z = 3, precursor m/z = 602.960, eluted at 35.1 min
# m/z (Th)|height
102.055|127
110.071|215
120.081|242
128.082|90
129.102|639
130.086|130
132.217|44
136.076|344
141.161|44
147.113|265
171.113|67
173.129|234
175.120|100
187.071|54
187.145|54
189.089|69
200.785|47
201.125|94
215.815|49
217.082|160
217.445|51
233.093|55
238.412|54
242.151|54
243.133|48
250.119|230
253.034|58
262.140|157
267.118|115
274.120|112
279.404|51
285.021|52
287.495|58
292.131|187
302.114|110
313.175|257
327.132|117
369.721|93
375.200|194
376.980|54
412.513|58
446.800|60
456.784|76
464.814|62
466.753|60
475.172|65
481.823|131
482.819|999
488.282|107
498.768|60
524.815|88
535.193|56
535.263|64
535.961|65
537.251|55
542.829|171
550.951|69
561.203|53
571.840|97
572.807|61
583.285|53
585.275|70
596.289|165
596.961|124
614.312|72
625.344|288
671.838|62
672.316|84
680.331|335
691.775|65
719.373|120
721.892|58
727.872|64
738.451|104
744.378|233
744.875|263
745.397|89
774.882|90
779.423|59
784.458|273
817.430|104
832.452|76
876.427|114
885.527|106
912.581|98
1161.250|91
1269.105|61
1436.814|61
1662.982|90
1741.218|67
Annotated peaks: {"147.113": "y1", "375.200": "y3", "488.282": "y4", "625.344": "y5", "313.175": "y5(2+)", "369.721": "y6(2+)", "680.331": "y11(2+)", "744.378": "y12(2+)", "129.102": "y1-18", "130.086": "y1-17", "498.768": "y8-18(2+)", "302.114": "b2-18", "292.131": "a2", "596.961": "precursor-18(3+)", "475.172": "int. SEEE", "102.055": "Imm-E", "110.071": "Imm-H", "120.081": "Imm-F", "136.076": "Imm-Y", "744.875": "y12(2+) M+1"}
Candidate: (ac)-NYKSEEEFIHINNK
Estimated probability: 0.99
Modifications: acetylation on the N-terminus | Formula: C80H119N21O27 | Calculated monoisotopic mass: 1805.8584 Da | Species: Homo sapiens | Measured neutral mass: 1805.858 Da | Order taken from the database: N1-Y2, S4-F8

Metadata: The biological material was derived from Homo sapiens. The peptides come from proteins digested with trypsin. Spectra were acquired by HCD fragmentation.